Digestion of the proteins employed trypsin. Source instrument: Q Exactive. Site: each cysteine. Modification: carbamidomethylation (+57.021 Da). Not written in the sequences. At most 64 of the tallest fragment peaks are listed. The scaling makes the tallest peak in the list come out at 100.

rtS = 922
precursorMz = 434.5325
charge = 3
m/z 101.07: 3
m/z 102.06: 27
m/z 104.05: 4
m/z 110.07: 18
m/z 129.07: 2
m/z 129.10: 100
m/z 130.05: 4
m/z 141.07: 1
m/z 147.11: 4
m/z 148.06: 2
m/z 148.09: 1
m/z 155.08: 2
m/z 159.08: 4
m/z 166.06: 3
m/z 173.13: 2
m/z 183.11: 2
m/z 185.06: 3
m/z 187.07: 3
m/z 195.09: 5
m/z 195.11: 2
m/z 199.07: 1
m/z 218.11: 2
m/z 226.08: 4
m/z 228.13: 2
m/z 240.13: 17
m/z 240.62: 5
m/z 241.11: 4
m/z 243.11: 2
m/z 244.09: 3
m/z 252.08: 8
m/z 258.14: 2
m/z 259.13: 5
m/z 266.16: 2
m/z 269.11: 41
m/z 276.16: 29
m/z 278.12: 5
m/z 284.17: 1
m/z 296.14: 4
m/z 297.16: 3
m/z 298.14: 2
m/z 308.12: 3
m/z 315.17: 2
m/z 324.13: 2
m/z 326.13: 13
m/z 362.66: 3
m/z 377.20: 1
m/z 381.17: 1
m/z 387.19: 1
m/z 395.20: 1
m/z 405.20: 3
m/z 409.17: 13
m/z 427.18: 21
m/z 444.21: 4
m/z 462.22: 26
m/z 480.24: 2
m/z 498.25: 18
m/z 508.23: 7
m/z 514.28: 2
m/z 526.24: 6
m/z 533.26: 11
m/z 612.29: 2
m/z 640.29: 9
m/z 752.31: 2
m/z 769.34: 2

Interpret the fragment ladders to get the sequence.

The precursor sits at m/z 434.5325 with charge 3+, so the neutral mass is 1300.576 Da.

y series (read from the C-terminus; start 19.018, water plus a proton):
y1 148.06: +129.04 = E
y2 276.16: +128.10 = K
y3 405.20: +129.04 = E
y4 462.22: +57.02 = G
y5 533.26: +71.04 = A
Beyond the last y ion, up to the whole peptide (MH+): 768.32 = residues left unassigned

From the N-terminus, the b series, with one proton (1.007) as its origin:
b2 269.11: +268.10 = maybe H + M; order not shown
b3 326.13: +57.02 = G
b4 427.18: +101.05 = T
b5 526.24: +99.06 = V
b6 640.29: +114.05 = N
b7 769.34: +129.05 = E

Combined: [gap 268.10]GTVNEAGEKE. These steps give only the mass of each gap.

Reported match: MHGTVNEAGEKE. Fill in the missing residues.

268.10 = MH (calculated 268.099)
Peptide mass: 1300.572 Da (calculated).

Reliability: almost certain, 99%
Matched peaks: 148.06 -> y1; 276.16 -> y2; 405.20 -> y3; 462.22 -> y4; 533.26 -> y5; 269.11 -> b2; 326.13 -> b3; 427.18 -> b4; 526.24 -> b5; 640.29 -> b6; 769.34 -> b7; 130.05 -> y1-H2O; 258.14 -> y2-H2O; 259.13 -> y2-NH3; 387.19 -> y3-H2O; 444.21 -> y4-H2O; 308.12 -> b3-H2O; 409.17 -> b4-H2O; 508.23 -> b5-H2O; 752.31 -> b7-NH3; 241.11 -> a2; 498.25 -> a5; 612.29 -> a6; 101.07 -> internal-AG-CO; 129.07 -> internal-AG; 141.07 -> internal-GT-H2O; 159.08 -> internal-GT; 187.07 -> internal-GE; 195.09 -> internal-HG; 226.08 -> internal-NE-H2O; 244.09 -> internal-NE; 278.12 -> internal-HGT-H2O; 296.14 -> internal-HGT; 297.16 -> internal-TVN-H2O; 315.17 -> internal-TVN; 395.20 -> internal-HGTV; 102.06 -> E immonium; 104.05 -> M immonium; 110.07 -> H immonium